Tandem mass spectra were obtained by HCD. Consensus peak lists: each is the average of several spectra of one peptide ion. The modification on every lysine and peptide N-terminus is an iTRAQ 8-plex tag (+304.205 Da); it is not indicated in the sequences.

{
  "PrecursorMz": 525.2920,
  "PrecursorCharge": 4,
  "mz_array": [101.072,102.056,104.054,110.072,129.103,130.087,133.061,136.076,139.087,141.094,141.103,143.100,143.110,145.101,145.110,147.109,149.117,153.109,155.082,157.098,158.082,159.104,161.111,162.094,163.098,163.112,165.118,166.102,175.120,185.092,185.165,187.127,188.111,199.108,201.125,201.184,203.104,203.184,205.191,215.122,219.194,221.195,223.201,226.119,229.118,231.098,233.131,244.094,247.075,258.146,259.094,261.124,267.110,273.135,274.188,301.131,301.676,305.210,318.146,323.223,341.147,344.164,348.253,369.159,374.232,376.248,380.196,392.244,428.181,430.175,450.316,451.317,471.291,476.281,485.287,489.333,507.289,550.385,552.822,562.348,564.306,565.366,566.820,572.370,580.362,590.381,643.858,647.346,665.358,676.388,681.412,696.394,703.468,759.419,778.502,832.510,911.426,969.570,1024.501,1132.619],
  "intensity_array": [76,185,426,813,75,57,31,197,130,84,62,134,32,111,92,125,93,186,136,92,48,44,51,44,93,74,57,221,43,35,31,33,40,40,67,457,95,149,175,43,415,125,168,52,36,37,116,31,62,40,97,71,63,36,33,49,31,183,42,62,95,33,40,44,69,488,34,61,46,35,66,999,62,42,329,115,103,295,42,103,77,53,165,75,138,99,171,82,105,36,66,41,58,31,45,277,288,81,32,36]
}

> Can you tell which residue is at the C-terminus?
Lysine, K.

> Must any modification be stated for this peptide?
Negative.

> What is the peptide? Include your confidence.
#1 ALTLEHYPGMTEK, probability 99%

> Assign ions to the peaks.
| m/z | ion |
|---|---|
| 102.056 | E immonium |
| 104.054 | M immonium |
| 110.072 | H immonium |
| 136.076 | Y immonium |
| 155.082 | int(PG) |
| 203.104 | int(TE-CO) |
| 231.098 | int(TE) |
| 233.131 | int(YP-CO) |
| 261.124 | int(YP) |
| 267.110 | int(EH) |
| 273.135 | int(HY-CO) |
| 301.131 | int(HY) |
| 305.210 | cleaved tag |
| 318.146 | int(YPG) |
| 348.253 | a1 |
| 376.248 | b1 |
| 380.196 | int(LEH) |
| 430.175 | int(EHY) |
| 451.317 | y1 |
| 476.281 | b6-H2O(2+) |
| 485.287 | b6(2+) |
| 489.333 | b2 |
| 562.348 | y2-H2O |
| 566.820 | b7(2+) |
| 572.370 | b3-H2O |
| 580.362 | y2 |
| 590.381 | b3 |
| 643.858 | b9(2+) |
| 681.412 | y3 |
| 703.468 | b4 |
| 832.510 | b5 |
| 969.570 | b6 |
| 1132.619 | b7 |

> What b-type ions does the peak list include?
b1, b2, b3, b4, b5, b6, b7 and b9.

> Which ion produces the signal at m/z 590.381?
The peak at m/z 590.381 is the ion b3, which here means the first 3 residues (ALT), charge 1+.